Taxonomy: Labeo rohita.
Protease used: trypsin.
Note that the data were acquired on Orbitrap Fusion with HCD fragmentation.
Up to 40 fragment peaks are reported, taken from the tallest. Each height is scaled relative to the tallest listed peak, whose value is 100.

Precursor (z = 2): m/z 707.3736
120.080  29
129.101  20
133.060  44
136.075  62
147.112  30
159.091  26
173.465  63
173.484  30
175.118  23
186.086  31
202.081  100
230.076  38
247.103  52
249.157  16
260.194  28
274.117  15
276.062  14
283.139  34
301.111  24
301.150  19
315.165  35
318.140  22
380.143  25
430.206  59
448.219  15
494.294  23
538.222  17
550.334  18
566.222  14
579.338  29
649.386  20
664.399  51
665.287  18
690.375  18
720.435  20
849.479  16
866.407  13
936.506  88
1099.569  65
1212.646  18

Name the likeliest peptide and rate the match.
SNLYSEAVYLVR
P(correct): 99%

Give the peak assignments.
immonium Y = 136.075 | y_1 = 175.118 | b_2 = 202.081 | b_3 = 315.165 | y_4 = 550.334 | y_6 = 720.435 | y_7 = 849.479 | y_8 = 936.506 | y_9 = 1099.569 | y_10 = 1212.646
Apparently also in the isolation window: YTDWVQSTIANN/2 at m/z 706.33, with y_1 = 133.060 | y_2 = 247.103 | y_3 = 318.140 | b_3 = 380.143 | b_4 = 566.222 | b_5 = 665.287